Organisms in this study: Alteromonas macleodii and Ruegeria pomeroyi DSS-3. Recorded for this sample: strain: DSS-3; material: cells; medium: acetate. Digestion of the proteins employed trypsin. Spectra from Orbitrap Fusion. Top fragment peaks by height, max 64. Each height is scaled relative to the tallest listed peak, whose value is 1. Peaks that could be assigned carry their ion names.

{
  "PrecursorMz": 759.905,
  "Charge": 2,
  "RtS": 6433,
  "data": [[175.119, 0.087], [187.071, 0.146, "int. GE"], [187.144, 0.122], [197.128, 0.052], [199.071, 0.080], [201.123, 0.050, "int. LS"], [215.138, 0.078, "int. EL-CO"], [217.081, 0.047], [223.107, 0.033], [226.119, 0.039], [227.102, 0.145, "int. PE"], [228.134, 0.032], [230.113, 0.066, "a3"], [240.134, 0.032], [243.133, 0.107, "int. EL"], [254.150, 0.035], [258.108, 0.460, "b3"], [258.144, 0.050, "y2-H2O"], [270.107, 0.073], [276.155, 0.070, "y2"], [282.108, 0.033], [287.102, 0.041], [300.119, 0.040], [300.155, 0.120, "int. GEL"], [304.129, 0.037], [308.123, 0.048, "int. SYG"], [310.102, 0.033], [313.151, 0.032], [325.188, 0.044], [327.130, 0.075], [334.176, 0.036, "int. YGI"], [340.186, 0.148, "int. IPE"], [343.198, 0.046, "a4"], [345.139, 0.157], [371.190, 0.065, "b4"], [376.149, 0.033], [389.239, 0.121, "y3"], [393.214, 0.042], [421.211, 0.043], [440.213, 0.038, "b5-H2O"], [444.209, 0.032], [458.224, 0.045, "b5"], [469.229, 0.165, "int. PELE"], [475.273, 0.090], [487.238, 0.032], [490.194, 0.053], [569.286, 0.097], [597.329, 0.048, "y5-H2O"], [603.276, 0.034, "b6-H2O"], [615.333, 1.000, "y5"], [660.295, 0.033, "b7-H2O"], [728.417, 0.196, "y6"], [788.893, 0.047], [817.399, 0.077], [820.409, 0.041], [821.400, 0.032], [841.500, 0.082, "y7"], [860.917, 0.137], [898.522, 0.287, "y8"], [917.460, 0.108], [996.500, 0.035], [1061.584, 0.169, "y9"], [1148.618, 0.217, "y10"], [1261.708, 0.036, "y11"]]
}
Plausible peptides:
1. AGELSYGIIPELEK | 99%
Theoretical neutral mass: 1517.7977 Da
Intensity explained: 67%
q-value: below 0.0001
Protein match: Chaperone protein ClpB (clpB, Q5LND5)
Protein positions: 498-511
Species: Ruegeria pomeroyi
Measured neutral mass: 1517.795 Da